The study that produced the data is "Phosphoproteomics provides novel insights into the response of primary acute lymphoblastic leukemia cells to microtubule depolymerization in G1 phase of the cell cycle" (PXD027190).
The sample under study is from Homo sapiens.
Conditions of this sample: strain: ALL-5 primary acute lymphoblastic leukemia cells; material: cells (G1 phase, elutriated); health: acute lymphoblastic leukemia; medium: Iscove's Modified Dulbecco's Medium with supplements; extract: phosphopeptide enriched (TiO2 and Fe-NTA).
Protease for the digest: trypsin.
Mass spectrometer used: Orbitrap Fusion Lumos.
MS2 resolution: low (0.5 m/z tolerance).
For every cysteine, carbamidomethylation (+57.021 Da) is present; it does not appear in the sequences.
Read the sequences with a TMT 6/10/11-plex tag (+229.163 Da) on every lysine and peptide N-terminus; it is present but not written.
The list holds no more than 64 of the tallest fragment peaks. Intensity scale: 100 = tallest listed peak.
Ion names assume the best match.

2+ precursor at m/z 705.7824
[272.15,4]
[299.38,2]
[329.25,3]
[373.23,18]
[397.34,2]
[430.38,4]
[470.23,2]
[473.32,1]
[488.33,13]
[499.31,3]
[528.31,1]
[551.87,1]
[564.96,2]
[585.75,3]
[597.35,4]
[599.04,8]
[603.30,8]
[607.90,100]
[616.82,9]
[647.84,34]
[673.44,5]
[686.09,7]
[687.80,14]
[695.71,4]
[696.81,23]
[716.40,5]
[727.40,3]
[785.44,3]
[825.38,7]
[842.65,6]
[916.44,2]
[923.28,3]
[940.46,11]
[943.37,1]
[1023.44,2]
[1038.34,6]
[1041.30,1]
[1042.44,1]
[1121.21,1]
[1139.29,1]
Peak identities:
272.15,y2+
373.23,y3+
397.34,b1+
430.38,b2-H3PO4+
470.23,y4-H2O+
488.33,y4+
528.31,b2+
597.35,b3-H3PO4+
603.30,y5+
696.81,parent-H2O++
716.40,y6+
785.44,y7-H3PO4+
825.38,b5-H3PO4+
916.44,y8-H3PO4+
923.28,b5+
940.46,b6-H3PO4+
1038.34,b6+
1041.30,b7-H3PO4+
Leading candidate: S(+79.97)MS(+79.97)IDDTPR - high
Elemental formula: C48[13C]4H90N13[15N]O25P2S
Theoretical neutral mass: 1409.5502 Da
Precursor error: +0.0 ppm
Explained intensity: 35%
Bond coverage: 7 of 8
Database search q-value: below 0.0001
Source protein: Dedicator of cytokinesis protein 7 (DOCK7, Q96N67)
Species: Homo sapiens
Observed mass: 1409.550 Da